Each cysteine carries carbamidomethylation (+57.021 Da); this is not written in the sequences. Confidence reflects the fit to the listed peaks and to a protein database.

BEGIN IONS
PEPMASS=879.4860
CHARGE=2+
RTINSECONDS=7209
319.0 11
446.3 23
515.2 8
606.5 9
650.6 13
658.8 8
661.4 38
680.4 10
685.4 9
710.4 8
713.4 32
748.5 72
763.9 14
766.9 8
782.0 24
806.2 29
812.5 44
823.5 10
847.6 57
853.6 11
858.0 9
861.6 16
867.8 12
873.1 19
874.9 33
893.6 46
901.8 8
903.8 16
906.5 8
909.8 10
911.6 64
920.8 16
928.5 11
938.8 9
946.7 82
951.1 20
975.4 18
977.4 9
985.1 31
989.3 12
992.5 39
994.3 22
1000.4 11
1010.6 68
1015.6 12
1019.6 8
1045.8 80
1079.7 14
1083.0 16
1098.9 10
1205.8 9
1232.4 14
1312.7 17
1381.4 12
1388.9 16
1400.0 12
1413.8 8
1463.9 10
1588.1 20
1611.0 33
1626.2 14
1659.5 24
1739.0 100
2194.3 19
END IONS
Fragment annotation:
y4	446.3
y6	661.4
a7	685.4
b7	713.4
y7	748.5
b8	812.5
y8	847.6
b9-H2O	893.6
b9	911.6
y9-H2O	928.5
y9	946.7
b10	1010.6
y10	1045.8
b11-H2O	1079.7
b13	1312.7
Peptide matches:
1. ITGVDQVVVVSSQSLVK	0.90
Mods: none | Elemental formula: C77H136N20O26 | Precursor error: -20.5 ppm | Cleavages seen: 6 of 16 | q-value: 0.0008 | Protein: Ion-translocating oxidoreductase complex, subunit C (rnfC2, A0A975GSK6) | Protein positions: 185-201 | Taxon: Desulfonema magnum

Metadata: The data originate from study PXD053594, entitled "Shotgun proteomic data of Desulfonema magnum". Sample organism: Desulfonema magnum str. Montpellier. The sample: material: cells; medium: benzoate; extract: whole-cell lysate, in-solution tryptic digest (shotgun). The peptides come from proteins digested with trypsin. The experiment used Bruker Daltonics amaZon series as its mass spectrometer. Fragment m/z values are accurate only to about 0.5.